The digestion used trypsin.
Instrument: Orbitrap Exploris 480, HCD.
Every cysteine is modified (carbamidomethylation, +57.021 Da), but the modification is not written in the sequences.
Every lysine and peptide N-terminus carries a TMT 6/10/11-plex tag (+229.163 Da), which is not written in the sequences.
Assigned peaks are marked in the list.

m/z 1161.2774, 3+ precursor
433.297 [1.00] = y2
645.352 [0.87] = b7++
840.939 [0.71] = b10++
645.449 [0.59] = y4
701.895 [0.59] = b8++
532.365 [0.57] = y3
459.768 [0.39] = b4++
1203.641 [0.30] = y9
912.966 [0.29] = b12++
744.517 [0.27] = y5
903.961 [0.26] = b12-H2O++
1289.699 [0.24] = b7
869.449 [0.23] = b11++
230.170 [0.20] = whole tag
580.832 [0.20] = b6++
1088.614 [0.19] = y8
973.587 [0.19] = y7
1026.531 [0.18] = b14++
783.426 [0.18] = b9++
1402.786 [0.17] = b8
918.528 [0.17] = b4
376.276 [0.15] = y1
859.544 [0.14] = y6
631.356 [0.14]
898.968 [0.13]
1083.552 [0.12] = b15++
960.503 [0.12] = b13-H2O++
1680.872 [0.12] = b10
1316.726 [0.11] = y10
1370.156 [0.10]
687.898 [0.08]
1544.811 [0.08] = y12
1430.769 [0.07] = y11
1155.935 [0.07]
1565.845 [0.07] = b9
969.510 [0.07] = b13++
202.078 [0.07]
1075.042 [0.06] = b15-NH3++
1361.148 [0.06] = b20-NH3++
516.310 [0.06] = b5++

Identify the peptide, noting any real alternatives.
EKSDLEEIYN[Deamidated]GSLNNLDDNDVLVGK
Est. probability: 0.90
Other contenders: KESDLEEIYN[Deamidated]GSLNNLDDNDVLVGK (confidence 0.10)
Two adjacent residues could be the other way round.

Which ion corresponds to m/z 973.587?
The peak at m/z 973.587 comes from y7, that is, the last 7 residues (NDVLVGK), charge 1+.

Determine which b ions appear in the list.
b4, b5, b6, b7, b8, b9, b10, b11, b12, b13, b14 and b15.

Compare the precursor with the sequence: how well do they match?
theoretical_mz=1161.2766; error=+0.7 ppm.